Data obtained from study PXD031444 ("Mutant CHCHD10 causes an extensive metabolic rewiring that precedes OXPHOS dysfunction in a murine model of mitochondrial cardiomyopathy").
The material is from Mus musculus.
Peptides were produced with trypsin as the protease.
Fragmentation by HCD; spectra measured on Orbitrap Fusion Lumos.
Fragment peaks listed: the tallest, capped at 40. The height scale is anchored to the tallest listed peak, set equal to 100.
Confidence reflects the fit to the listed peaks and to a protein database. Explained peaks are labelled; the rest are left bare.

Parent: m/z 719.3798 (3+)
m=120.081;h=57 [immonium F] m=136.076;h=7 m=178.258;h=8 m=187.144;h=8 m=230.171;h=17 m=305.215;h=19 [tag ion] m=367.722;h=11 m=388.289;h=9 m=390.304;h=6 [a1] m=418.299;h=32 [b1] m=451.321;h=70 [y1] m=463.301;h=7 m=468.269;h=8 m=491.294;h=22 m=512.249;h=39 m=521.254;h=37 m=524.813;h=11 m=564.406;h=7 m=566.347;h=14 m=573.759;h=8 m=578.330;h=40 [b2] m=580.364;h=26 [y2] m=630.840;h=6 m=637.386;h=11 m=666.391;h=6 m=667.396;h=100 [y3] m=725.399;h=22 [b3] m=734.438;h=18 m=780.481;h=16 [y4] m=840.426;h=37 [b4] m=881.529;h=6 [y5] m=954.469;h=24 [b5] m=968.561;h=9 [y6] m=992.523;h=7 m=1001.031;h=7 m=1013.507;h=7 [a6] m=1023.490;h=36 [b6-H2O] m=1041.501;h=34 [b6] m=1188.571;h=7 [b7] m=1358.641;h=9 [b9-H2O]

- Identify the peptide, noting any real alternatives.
  (tmtpro)-LC(cam)FDNSFSTISEK(tmtpro) (0.99)